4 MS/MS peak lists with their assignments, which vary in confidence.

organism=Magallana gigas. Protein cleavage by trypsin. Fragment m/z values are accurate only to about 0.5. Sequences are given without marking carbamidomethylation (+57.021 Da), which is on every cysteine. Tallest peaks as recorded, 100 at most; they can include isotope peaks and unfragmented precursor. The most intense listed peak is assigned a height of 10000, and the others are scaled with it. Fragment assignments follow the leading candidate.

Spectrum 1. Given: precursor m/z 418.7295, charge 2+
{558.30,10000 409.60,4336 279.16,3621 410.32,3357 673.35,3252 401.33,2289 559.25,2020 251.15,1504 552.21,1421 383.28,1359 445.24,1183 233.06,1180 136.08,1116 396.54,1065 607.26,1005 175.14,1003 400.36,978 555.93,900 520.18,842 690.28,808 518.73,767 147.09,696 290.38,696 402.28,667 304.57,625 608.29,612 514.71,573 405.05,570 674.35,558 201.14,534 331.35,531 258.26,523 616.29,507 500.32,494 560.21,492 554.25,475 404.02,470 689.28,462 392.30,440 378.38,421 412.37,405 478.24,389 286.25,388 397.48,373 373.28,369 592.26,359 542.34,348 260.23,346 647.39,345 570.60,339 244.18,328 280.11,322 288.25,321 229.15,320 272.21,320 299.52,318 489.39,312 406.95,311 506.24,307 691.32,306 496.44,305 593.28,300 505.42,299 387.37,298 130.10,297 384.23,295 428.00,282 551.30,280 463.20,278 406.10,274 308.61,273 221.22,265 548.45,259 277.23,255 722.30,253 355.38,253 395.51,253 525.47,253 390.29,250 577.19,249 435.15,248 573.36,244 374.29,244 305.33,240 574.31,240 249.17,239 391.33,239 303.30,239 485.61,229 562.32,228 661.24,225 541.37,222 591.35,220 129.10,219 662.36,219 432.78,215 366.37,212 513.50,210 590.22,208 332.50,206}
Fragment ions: {"147.09": "y1", "260.23": "y2", "445.24": "y4", "558.30": "y5", "673.35": "y6", "279.16": "b2", "506.24": "b4", "577.19": "b5", "690.28": "b6", "129.10": "y1-18", "130.10": "y1-17", "251.15": "a2", "409.60": "precursor-18^2", "674.35": "y6 13C", "691.32": "b6 13C"}
Peptide: YDLNALK (95%)

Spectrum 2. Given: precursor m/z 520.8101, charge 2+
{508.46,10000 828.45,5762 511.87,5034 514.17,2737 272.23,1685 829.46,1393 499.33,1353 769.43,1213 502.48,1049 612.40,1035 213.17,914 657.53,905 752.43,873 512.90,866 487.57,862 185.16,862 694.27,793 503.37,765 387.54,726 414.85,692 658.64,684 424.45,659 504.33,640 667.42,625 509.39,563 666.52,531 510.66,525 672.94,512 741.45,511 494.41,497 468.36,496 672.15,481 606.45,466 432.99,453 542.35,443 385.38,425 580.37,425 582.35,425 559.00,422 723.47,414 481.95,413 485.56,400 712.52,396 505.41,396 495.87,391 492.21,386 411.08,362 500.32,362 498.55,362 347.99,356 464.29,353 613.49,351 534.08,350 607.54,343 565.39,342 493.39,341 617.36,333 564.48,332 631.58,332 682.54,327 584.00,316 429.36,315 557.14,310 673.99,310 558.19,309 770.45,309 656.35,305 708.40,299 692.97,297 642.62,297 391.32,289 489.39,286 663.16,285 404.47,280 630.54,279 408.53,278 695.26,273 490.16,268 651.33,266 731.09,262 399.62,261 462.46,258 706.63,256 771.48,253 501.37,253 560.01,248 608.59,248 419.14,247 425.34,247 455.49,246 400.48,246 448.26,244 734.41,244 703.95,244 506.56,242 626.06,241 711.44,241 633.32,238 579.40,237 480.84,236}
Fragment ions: none made
Peptide: unknown

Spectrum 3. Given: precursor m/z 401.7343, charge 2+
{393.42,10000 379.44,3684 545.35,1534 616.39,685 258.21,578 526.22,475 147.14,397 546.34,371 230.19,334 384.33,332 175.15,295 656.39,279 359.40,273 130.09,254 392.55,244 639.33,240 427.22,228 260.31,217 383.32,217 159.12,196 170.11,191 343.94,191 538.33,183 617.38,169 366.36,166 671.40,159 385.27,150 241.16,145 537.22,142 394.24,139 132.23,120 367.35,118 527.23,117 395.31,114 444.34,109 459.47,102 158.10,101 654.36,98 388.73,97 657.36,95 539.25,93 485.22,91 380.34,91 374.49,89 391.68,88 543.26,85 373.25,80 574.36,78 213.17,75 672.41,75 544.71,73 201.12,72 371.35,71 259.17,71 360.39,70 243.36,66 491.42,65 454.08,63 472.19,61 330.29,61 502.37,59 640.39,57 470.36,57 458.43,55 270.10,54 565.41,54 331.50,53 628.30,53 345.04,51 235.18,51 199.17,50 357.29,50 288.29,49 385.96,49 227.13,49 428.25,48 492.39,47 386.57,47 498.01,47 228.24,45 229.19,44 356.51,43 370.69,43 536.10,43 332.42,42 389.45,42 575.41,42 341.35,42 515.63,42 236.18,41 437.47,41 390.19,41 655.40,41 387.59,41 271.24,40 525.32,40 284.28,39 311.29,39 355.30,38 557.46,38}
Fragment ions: {"147.14": "y1", "260.31": "y2", "359.40": "y3", "545.35": "y5", "258.21": "b2", "656.39": "b6", "130.09": "y1-17", "427.22": "b4-17", "526.22": "b5-17", "639.33": "b6-17", "230.19": "a2", "360.39": "y3 13C", "428.25": "b4-17 13C", "527.23": "b5-17 13C", "546.34": "y5 13C", "640.39": "b6-17 13C", "657.36": "b6 13C"}
Peptide: EKEGVIK (25%) or something else (75%)

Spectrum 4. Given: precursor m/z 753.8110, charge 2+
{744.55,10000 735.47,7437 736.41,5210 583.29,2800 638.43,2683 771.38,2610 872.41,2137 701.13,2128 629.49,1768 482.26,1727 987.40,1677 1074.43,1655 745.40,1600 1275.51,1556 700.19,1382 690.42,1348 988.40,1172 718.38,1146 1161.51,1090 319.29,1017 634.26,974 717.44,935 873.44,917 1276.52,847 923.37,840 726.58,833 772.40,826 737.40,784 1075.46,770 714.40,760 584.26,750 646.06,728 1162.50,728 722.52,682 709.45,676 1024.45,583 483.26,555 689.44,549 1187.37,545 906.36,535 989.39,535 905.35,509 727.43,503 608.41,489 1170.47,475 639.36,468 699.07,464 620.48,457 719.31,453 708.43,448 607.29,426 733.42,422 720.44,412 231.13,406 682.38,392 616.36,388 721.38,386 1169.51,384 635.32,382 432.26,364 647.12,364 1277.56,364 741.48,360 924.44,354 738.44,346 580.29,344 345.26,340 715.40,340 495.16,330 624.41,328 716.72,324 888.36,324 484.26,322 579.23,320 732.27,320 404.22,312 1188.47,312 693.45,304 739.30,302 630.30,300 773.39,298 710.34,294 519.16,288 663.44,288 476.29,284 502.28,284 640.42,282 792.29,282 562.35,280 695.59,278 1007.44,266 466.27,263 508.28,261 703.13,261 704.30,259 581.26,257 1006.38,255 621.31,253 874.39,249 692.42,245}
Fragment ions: none made
Peptide: unidentified